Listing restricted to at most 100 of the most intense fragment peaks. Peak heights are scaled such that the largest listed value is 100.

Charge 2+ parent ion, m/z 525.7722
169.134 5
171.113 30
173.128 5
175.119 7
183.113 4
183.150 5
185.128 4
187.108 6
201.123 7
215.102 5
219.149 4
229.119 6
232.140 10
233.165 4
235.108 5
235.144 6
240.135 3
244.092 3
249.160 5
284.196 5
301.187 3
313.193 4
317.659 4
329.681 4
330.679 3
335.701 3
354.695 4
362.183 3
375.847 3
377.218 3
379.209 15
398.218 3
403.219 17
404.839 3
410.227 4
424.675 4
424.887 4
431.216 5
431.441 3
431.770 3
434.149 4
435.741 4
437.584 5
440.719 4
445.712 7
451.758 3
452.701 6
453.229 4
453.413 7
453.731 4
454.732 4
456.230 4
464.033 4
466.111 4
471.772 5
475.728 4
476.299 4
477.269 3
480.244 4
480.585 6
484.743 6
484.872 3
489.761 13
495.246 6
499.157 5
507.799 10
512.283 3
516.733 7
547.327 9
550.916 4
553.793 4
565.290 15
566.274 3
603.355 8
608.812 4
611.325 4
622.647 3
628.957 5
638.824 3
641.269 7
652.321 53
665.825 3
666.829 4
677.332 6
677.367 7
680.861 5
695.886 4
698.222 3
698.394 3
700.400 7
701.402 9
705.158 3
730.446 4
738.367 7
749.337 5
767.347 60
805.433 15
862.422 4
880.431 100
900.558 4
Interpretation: AVLDSWFGR (99%)
Modifications: none; Molecular formula: C49H71N13O13; Error: +0.4 ppm; Intensity explained: 45%; Bond coverage: 7 of 8; Taxon: Toxoplasma gondii
What each peak is: 171.113: b2; 175.119: y1; 201.123: int(LD-28); 229.119: int(LD); 232.140: y2; 284.196: b3; 317.659: y5-18^2+; 362.183: y3-17; 379.209: y3; 440.719: y7^2+; 565.290: y4; 652.321: y5; 749.337: y6-18; 767.347: y6; 862.422: y7-18; 880.431: y7

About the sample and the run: organism=Toxoplasma gondii ME49. Sample conditions: extract: streptavidin enrichment of biotinylated proteins, in-gel tryptic digest. The sample was digested using trypsin.